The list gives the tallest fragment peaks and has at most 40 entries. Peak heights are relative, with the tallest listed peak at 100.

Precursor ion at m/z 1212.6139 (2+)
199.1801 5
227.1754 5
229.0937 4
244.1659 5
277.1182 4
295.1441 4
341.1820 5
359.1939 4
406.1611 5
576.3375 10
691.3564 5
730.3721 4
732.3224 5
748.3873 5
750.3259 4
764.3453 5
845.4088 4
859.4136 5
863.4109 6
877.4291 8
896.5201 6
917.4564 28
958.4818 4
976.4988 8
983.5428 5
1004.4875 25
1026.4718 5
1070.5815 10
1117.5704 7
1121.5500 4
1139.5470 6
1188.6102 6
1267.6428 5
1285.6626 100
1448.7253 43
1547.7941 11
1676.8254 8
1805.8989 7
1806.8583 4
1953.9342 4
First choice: LLSSAFEEVYPALSPEDQTSIK
Conf.: 0.99
Runners-up: none found
Mods: none; Chemical formula: C109H170N24O38; Cleavages seen: 11 of 21; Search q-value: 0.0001; Source protein: Importin-5 (IPO5, A0A674GMR7); Protein positions: 67-88
Fragment ions:
y5	576.3375
y6	691.3564
y8	917.4564
y9	1004.4875
y10	1117.5704
y11	1188.6102
y12	1285.6626
y13	1448.7253
y14	1547.7941
y15	1676.8254
b2	227.1754
b7	748.3873
b8	877.4291
b9	976.4988
y12-H2O	1267.6428
b7-H2O	730.3721
b8-H2O	859.4136
b9-H2O	958.4818
b10-H2O	1121.5500
a2	199.1801
int(FE)	277.1182
int(LSSA)	359.1939
int(FEE)	406.1611

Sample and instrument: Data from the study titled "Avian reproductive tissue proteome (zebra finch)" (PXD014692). Organism of origin: Taeniopygia guttata. Sample details: run type: fraction series; extract: RIPA buffer protein extract, SDS-PAGE in-gel tryptic digest. The sample was digested using trypsin. Instrument = Q Exactive; fragmentation = HCD.